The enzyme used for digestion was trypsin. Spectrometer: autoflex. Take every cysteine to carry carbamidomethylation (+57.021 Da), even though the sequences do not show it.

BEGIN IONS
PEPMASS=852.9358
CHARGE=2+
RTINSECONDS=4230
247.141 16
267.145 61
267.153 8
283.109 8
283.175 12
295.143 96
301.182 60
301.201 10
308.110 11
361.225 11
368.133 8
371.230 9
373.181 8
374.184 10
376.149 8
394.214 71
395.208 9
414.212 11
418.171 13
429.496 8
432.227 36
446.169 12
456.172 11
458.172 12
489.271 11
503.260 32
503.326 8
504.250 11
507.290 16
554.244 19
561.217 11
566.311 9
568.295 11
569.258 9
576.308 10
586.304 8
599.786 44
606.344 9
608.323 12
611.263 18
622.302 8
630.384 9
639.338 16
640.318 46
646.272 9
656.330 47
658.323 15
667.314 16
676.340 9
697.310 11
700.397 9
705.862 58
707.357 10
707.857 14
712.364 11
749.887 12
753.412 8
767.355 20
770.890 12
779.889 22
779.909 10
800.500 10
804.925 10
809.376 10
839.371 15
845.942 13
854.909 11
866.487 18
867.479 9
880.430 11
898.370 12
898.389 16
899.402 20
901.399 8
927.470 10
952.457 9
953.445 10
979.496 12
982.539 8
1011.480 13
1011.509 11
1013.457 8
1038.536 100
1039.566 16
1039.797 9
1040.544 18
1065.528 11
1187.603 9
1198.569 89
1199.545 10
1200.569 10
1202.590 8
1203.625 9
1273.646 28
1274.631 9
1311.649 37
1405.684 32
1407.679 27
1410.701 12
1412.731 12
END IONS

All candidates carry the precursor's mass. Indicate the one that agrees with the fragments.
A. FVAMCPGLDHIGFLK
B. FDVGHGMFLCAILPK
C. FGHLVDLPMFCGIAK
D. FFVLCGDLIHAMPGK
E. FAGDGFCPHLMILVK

Answer: D

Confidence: almost certain, 99%
Ions assigned: 1038.536 -> y10; 295.143 -> b2; 1198.569 -> y11; 394.214 -> b3; 301.182 -> y3; 705.862 -> y13(2+); 656.330 -> y12(2+); 640.318 -> y6; 599.786 -> y11(2+); 1311.649 -> y12; 432.227 -> y4; 503.260 -> y5; 1273.646 -> b11; 779.889 -> b14(2+); 866.487 -> y8; 507.290 -> b4; 667.314 -> b5; 247.141 -> FV internal; 839.371 -> b7; 770.890 -> b14-H2O(2+); 283.175 -> y3-H2O; 1410.701 -> y13; 446.169 -> LCGD internal; 414.212 -> y4-H2O; 1065.528 -> b9; 952.457 -> b8; 753.412 -> y7; 267.153 -> a2; 1202.590 -> b10